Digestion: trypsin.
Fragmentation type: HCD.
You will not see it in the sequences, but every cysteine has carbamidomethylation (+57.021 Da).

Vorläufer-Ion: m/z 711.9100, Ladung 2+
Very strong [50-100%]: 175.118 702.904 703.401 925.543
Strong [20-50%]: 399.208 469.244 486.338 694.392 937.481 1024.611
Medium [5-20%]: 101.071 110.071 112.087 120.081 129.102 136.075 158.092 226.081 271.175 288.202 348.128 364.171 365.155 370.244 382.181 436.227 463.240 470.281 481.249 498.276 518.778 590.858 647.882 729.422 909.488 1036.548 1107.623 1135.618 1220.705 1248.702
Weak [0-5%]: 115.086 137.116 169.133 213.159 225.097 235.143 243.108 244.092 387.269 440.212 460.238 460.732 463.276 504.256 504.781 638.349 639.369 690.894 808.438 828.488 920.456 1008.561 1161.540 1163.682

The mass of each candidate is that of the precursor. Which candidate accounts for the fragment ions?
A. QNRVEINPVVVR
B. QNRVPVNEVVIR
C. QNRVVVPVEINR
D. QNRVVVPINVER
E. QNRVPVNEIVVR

Answer: B
A count of matched b and y ions gives 10 for A, 22 for B, 10 for C, 10 for D and 17 for E.

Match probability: 0.99
What each peak is: a1 at 101.071 | imm. R-NH3 at 112.087 | y1-NH3 at 158.092 | y1 at 175.118 | internal VI at 213.159 | b2-H2O at 225.097 | b2-NH3 at 226.081 | b2 at 243.108 | internal NE at 244.092 | y2-NH3 at 271.175 | y2 at 288.202 | y3-NH3 at 370.244 | b3-NH3 at 382.181 | y3 at 387.269 | b3 at 399.208 | internal PVNE at 440.212 | b8-H2O++ at 460.238 | b8-NH3++ at 460.732 | y8++ at 463.276 | b8++ at 469.244 | a4 at 470.281 | b4-NH3 at 481.249 | y4 at 486.338 | b4 at 498.276 | b9++ at 518.778 | y10++ at 590.858 | internal PVNEVV at 638.349 | y11-NH3++ at 639.369 | y11++ at 647.882 | b6 at 694.392 | precursor-H2O++ at 702.904 | precursor-NH3++ at 703.401 | y6 at 729.422 | b7 at 808.438 | y7 at 828.488 | a8 at 909.488 | b8-NH3 at 920.456 | y8 at 925.543 | b8 at 937.481 | a9 at 1008.561 | y9 at 1024.611 | b9 at 1036.548 | a10 at 1107.623 | b10 at 1135.618 | y10-NH3 at 1163.682 | a11 at 1220.705 | b11 at 1248.702